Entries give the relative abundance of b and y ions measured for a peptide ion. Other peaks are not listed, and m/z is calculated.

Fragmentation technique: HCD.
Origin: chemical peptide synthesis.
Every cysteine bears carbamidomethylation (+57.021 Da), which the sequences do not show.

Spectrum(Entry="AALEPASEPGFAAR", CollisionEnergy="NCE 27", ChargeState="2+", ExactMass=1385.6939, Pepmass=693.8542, mz_array=[143.08, 256.17, 317.19, 385.21, 501.75, 553.30, 566.28, 618.34, 640.33, 747.38, 769.37, 834.41, 905.45, 1002.50, 1131.54], intensity_array=[4, 28, 2, 18, 55, 1, 4, 27, 1, 4, 2, 10, 5, 100, 7], ann=["b2", "b3", "y3", "b4", "y10 2+", "b6", "y11 2+", "y6", "b7", "y7", "b8", "y8", "y9", "y10", "y11"])

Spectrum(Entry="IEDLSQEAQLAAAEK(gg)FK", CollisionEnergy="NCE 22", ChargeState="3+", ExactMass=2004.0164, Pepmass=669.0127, mz_array=[147.11, 243.13, 294.18, 358.16, 368.70, 404.22, 439.74, 471.24, 496.28, 536.32, 558.28, 560.31, 595.83, 660.35, 665.36, 686.34, 724.38, 736.40, 767.90, 807.44, 815.38, 824.44, 878.47, 881.95, 886.42, 946.47, 991.56, 1014.47, 1119.62, 1127.56, 1190.65, 1198.59, 1319.70], intensity_array=[7, 52, 9, 28, 4, 6, 9, 14, 10, 11, 6, 6, 3, 8, 27, 7, 9, 49, 39, 79, 14, 13, 72, 100, 13, 40, 25, 42, 8, 8, 5, 3, 2], ann=["y1", "b2", "y2", "b3", "y5 2+", "y6 2+", "y7 2+", "b4", "y8 2+", "y3", "b5", "y9 2+", "y10 2+", "y11 2+", "y4", "b6", "y12 2+", "y5", "y13 2+", "y6", "b7", "y14 2+", "y7", "y15 2+", "b8", "y16 2+", "y8", "b9", "y9", "b10", "y10", "b11", "y11"])

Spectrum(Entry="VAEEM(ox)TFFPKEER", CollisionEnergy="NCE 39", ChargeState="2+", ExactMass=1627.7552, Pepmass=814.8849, mz_array=[171.11, 175.12, 300.16, 304.16, 429.20, 433.20, 561.30, 658.35, 805.42, 952.49, 1053.54], intensity_array=[46, 45, 13, 43, 4, 12, 4, 100, 50, 43, 33], ann=["b2", "y1", "b3", "y2", "b4", "y3", "y4", "y5", "y6", "y7", "y8"])

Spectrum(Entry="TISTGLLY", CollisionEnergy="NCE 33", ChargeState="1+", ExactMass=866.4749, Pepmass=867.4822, mz_array=[182.08, 215.14, 295.17, 302.17, 408.25, 460.24, 573.32, 653.35, 686.41], intensity_array=[17, 100, 86, 28, 17, 100, 69, 8, 14], ann=["y1", "b2", "y2", "b3", "y3", "b5", "b6", "y6", "b7"])

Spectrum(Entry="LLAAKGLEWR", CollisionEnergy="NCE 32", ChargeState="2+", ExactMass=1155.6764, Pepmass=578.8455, mz_array=[175.12, 227.18, 298.21, 361.20, 369.25, 394.72, 430.24, 465.76, 490.24, 497.34, 522.30, 554.37, 603.32, 660.35, 667.45, 788.44, 796.49, 859.48, 930.52, 1043.60], intensity_array=[9, 56, 42, 43, 9, 23, 20, 69, 8, 2, 44, 4, 9, 100, 2, 45, 5, 39, 79, 5], ann=["y1", "b2", "b3", "y2", "b4", "y6 2+", "y7 2+", "y8 2+", "y3", "b5", "y9 2+", "b6", "y4", "y5", "b7", "y6", "b8", "y7", "y8", "y9"])

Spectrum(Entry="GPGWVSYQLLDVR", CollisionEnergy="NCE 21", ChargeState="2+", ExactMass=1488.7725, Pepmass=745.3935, mz_array=[175.12, 274.19, 389.21, 398.18, 497.25, 502.30, 584.28, 615.38, 639.85, 716.88, 743.44, 906.50, 988.49, 993.54, 1092.60, 1101.57, 1216.60, 1335.71], intensity_array=[8, 50, 15, 46, 47, 9, 9, 8, 7, 10, 18, 20, 7, 100, 92, 12, 36, 8], ann=["y1", "y2", "y3", "b4", "b5", "y4", "b6", "y5", "y10 2+", "y12 2+", "y6", "y7", "b9", "y8", "y9", "b10", "b11", "y11"])

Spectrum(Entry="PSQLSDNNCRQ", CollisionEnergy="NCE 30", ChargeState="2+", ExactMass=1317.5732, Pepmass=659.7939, mz_array=[147.08, 185.09, 303.18, 313.15, 403.66, 426.23, 447.18, 463.21, 503.72, 513.27, 567.75, 577.25, 586.76, 611.27, 628.29, 691.29, 742.34, 806.32, 893.35, 1006.44, 1134.50, 1172.51, 1221.53], intensity_array=[3, 10, 4, 42, 1, 21, 4, 5, 2, 7, 5, 8, 7, 7, 6, 36, 2, 48, 100, 46, 14, 1, 25], ann=["y1", "b2", "y2", "b3", "y6 2+", "b4", "y7 2+", "y3", "y8 2+", "b5", "y9 2+", "y4", "b10 2+", "y10 2+", "b6", "y5", "b7", "y6", "y7", "y8", "y9", "b10", "y10"])

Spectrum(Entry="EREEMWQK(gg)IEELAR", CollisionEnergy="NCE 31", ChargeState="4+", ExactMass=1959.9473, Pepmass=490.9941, mz_array=[175.12, 180.12, 246.16, 286.15, 359.24, 411.19, 415.19, 431.18, 473.25, 486.78, 488.28, 495.21, 544.24, 550.81, 616.28, 617.33, 643.85, 675.28, 730.41, 737.34, 861.36, 972.55, 989.41], intensity_array=[21, 2, 40, 4, 44, 4, 6, 8, 2, 27, 64, 3, 71, 10, 19, 85, 21, 100, 31, 3, 20, 8, 19], ann=["y1", "y3 2+", "y2", "b2", "y3", "b8 3+", "b3", "b6 2+", "y10 3+", "y7 2+", "y4", "b7 2+", "b4", "y8 2+", "b8 2+", "y5", "y9 2+", "b5", "y6", "b10 2+", "b6", "y7", "b7"])

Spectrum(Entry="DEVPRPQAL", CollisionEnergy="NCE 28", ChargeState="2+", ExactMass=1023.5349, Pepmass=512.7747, mz_array=[132.10, 203.14, 245.08, 341.21, 344.15, 390.74, 428.25, 584.35, 597.30, 681.40, 780.47, 822.41, 893.45], intensity_array=[3, 2, 69, 5, 6, 3, 2, 2, 2, 100, 13, 2, 3], ann=["y1", "y2", "b2", "y6 2+", "b3", "y7 2+", "y4", "y5", "b5", "y6", "y7", "b7", "b8"])

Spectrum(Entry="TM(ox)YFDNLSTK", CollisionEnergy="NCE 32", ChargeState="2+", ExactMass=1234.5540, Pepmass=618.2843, mz_array=[147.11, 248.16, 249.09, 335.19, 412.15, 448.28, 494.24, 562.32, 567.76, 674.25, 677.35, 824.41, 987.48, 1134.51], intensity_array=[9, 13, 70, 29, 13, 9, 1, 19, 5, 1, 28, 48, 100, 2], ann=["y1", "y2", "b2", "y3", "b3", "y4", "y8 2+", "y5", "y9 2+", "b5", "y6", "y7", "y8", "y9"])